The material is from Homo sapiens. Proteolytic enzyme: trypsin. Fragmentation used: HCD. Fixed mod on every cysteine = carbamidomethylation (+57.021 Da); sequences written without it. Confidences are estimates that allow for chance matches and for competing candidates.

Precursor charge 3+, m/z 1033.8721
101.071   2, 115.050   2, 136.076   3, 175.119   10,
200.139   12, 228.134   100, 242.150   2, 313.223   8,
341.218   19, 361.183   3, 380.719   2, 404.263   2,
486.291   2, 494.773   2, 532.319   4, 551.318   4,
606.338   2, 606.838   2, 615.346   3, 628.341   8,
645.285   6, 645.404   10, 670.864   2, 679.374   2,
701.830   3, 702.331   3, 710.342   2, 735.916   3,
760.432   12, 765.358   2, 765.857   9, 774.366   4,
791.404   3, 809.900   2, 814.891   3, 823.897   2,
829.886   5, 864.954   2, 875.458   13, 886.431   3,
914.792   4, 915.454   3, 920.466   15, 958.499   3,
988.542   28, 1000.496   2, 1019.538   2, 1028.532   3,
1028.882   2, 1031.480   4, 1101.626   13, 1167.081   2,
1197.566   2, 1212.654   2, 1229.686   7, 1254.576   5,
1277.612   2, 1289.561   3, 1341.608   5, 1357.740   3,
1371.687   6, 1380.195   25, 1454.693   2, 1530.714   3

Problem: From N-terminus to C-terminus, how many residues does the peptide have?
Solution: Number of residues: 26.

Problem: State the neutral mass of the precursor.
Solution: 3098.594 Da, calculated as (m/z − 1.00728) × 3.

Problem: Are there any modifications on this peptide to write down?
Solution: Yes. Modification list: carbamylation on the N-terminus.

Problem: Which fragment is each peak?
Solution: 175.12 y1 +R, 404.26 y3 +TK, 532.32 y4 +Q, 645.40 y5 +I, 760.43 y6 +D, 380.72 y6²⁺, 875.46 y7 +D, 988.54 y8 +L, 494.77 y8²⁺, 1101.63 y9 +I, 551.32 y9²⁺, 1229.69 y10 +Q, 615.35 y10²⁺, 1357.74 y11 +Q, 679.37 y11²⁺, 735.92 y12²⁺ +L, 864.95 y14²⁺ +EE, 1167.08 y19²⁺, 1380.20 y23²⁺, 920.47 y23³⁺, 115.05 b1 +[+43.0058]-A, 228.13 b2 +L, 341.22 b3 +I, 1371.69 b12, 1212.65 y10-NH3, 606.34 y10-H2O²⁺, 606.84 y10-NH3²⁺, 670.86 y11-NH3²⁺, 200.14 a2, 313.22 a3, 242.15 internal LQ, 101.07 imm Q

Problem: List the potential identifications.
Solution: [+43.0058]-ALIPSLEGRFEDEELQQILDDIQTKR (99%)